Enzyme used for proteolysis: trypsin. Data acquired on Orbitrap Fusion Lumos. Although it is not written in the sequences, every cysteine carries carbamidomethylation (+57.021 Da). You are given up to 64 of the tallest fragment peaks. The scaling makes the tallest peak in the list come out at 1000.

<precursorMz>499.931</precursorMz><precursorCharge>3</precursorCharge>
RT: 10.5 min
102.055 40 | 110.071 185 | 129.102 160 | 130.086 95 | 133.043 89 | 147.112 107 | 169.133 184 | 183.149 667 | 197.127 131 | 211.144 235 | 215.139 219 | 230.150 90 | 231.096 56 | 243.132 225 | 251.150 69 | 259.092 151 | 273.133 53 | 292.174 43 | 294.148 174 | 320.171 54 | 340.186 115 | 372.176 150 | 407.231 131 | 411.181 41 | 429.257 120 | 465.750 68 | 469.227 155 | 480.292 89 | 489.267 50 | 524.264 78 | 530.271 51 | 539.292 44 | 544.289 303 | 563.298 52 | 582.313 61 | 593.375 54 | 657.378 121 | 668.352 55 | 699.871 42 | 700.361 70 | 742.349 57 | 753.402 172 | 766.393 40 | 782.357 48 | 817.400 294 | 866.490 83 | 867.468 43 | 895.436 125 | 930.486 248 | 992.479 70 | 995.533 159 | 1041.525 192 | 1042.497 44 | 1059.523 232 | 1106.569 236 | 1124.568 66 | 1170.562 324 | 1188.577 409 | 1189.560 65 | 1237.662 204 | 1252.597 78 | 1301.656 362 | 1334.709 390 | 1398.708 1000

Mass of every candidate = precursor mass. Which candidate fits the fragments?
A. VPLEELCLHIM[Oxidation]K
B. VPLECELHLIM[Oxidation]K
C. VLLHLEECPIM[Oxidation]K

A

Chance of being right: 99%
Annotated peaks: 147.112 y1; 294.148 y2; 407.231 y3; 544.289 y4; 657.378 y5; 817.400 y6; 930.486 y7; 465.750 y7²⁺; 1059.523 y8; 530.271 y8²⁺; 1188.577 y9; 1301.656 y10; 1398.708 y11; 197.127 b2; 129.102 y1-H2O; 130.086 y1-NH3; 230.150 y2-CH4SO; 480.292 y4-CH4SO; 593.375 y5-CH4SO; 753.402 y6-CH4SO; 866.490 y7-CH4SO; 995.533 y8-CH4SO; 1041.525 y8-H2O; 1042.497 y8-NH3; 1124.568 y9-CH4SO; 1170.562 y9-H2O; 1237.662 y10-CH4SO; 1334.709 y11-CH4SO; 169.133 a2; 183.149 int. PL-CO; 211.144 int. PL; 215.139 int. LE-CO; 231.096 int. EE-CO; 243.132 int. LE; 251.150 int. LH; 259.092 int. EE; 340.186 int. PLE; 372.176 int. LEE; 411.181 int. CLH; 469.227 int. PLEE; 524.264 int. LCLH; 582.313 int. PLEEL; 102.055 immonium E; 110.071 immonium H; 133.043 immonium C(cam)